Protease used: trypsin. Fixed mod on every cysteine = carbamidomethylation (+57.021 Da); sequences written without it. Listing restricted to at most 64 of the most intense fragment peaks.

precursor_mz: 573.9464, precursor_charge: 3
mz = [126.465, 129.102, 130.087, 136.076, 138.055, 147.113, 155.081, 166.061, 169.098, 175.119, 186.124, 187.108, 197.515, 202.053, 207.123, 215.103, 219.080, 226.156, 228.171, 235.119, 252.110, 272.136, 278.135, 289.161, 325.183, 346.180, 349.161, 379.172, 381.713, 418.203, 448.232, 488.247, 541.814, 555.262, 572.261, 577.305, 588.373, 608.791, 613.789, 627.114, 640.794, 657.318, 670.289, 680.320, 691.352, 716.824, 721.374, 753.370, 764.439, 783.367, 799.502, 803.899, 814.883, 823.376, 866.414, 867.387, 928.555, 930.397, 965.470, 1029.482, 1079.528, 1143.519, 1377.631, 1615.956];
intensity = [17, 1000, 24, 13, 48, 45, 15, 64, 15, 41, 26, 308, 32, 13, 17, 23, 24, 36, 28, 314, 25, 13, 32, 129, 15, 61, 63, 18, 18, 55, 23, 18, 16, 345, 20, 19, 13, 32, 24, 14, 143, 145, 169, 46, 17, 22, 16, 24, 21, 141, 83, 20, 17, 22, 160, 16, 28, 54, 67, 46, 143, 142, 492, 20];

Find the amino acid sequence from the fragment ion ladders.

For the precursor at m/z 573.9464 in charge state 3+, the neutral mass is 1718.817 Da.

y series from the C-terminal end, starting value H2O + H+ (19.018):
y1 175.119: +156.101 = R
y2 289.161: +114.042 = N
y3 418.203: +129.042 = E
y4 555.262: +137.059 = H
y5 670.289: +115.027 = D
y6 783.367: +113.078 = L/I
y7 930.397: +147.030 = M(+15.99)
y8 1029.482: +99.085 = V
y9 1143.519: +114.037 = N
y11 1377.631: +234.112 = a gap, perhaps A + Y, or F + S, or H + P
MH+ minus the last y ion: 342.19 = a gap, perhaps R + W

b series | from N-terminus | start H+ (1.007):
b2 215.103: +214.096 = a gap, perhaps D + V
b? 577.305: +362.202 = a gap that this step does not resolve
b? 691.352: +114.047 = N

Between the cleavages of b 215.103 and y 1377.631, by the precursor mass: 128.10 = K

From these steps alone: <gap 214.096>K<gap 234.112>NVM[Oxidation]LDHENR. L = Leu or Ile.

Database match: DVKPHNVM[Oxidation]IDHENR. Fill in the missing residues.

- DV: calculated 214.095, observed 214.096
- PH: calculated 234.112, observed 234.112
Its calculated mass is 1718.816 Da, and the precursor gives 1718.817.

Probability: 99%
Ions assigned: 175.12 [y1], 187.11 [a2], 207.12 [PH-CO internal], 215.10 [b2], 226.16 [KP internal], 228.17 [VK internal], 235.12 [PH internal], 252.11 [HN internal], 272.14 [y2-NH3], 278.14 [y4(2+)], 289.16 [y2], 325.18 [b3-H2O], 346.18 [b6(2+)], 349.16 [PHN internal], 418.20 [y3], 448.23 [PHNV internal], 555.26 [y4], 572.26 [y9(2+)], 577.31 [b5], 608.79 [y10-CH4SO(2+)], 640.79 [y10(2+)], 670.29 [y5], 680.32 [y11-H2O(2+)], 691.35 [b6], 753.37 [y12(2+)], 783.37 [y6], 866.41 [y7-CH4SO], 930.40 [y7], 1029.48 [y8], 1079.53 [y9-CH4SO], 1143.52 [y9], 1377.63 [y11]